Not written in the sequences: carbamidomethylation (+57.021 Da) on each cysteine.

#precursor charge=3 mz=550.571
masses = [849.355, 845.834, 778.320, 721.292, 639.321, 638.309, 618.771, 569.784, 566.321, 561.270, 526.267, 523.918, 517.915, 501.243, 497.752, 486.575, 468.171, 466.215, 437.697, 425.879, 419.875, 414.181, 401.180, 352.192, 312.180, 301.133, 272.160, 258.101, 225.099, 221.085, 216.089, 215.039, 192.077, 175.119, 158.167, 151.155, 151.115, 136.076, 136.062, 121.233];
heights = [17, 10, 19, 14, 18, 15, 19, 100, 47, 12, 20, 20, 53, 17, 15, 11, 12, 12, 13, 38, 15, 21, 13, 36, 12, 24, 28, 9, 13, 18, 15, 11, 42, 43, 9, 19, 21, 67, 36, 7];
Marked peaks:
- y11-H3PO4(2+), 569.784
- immonium Y, 136.076
- precursor-H3PO4(3+), 517.915
- y5-H3PO4, 566.321
- y1, 175.119
- y6-H3PO4(2+), 352.192
- int(YH), 301.133
- b3, 414.181
- y10-H3PO4(2+), 526.267
- b7, 778.320
- y11(2+), 618.771
- b8, 849.355
- y9-H3PO4(2+), 497.752
- y12-H3PO4(2+), 638.309
- b6, 721.292
- int(HS), 225.099
- y6(2+), 401.180
- y2, 312.180
Candidate: [Acetyl]-AYHSGYGAHGS[Phospho]KHR
Match confidence: 0.99
PTMs: acetylation on the N-terminus and phosphorylation on S11; Chemical formula: C68H97N24O23P; Theoretical neutral mass: 1648.6896 Da; Backbone bonds with an ion: 6 of 13; Source protein: Protein YIF1A (YIF1A, O95070); Location: 2-15; Taxon: Homo sapiens; Measured neutral mass: 1648.691 Da; Order not fixed by the main ion series: A1-H3, S4-Y6, H9-K12

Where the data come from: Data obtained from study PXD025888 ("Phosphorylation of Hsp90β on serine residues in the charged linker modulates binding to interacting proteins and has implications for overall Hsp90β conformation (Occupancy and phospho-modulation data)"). The sample was sourced from Homo sapiens. Instrument used: Orbitrap Fusion.